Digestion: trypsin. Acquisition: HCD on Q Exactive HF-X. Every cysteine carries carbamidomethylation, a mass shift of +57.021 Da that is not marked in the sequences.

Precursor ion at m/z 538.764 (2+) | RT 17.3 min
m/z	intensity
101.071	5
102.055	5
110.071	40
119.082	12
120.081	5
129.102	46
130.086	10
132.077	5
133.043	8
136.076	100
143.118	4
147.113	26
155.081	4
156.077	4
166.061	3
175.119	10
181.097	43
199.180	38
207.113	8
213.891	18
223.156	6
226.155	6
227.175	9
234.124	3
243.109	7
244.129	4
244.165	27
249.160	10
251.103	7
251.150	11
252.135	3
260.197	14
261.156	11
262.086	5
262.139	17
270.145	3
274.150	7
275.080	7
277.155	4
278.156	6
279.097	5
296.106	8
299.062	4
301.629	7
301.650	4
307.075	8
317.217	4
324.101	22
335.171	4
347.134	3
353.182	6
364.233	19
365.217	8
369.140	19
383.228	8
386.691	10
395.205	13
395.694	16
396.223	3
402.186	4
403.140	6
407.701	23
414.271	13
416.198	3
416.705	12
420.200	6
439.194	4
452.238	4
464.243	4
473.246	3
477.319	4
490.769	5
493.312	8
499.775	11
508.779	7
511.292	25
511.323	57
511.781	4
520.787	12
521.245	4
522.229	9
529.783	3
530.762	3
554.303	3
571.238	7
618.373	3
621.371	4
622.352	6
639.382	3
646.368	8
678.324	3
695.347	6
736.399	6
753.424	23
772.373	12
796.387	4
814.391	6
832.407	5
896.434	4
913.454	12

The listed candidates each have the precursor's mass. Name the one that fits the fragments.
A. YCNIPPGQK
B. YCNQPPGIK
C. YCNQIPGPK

Candidate B.

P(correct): 99%
Interpreted peaks:
ion	m/z
immonium Q	101.071
y1-H2O	129.102
y1-NH3	130.086
immonium C(cam)	133.043
immonium Y	136.076
y1	147.113
PPG internal	252.135
y2	260.197
a2	296.106
y3	317.217
b2	324.101
PPGI internal	365.217
CNQ internal	403.140
y4	414.271
y5	511.323
y6-NH3	622.352
y6	639.382
y7-NH3	736.399
y7	753.424
y8-NH3	896.434
y8	913.454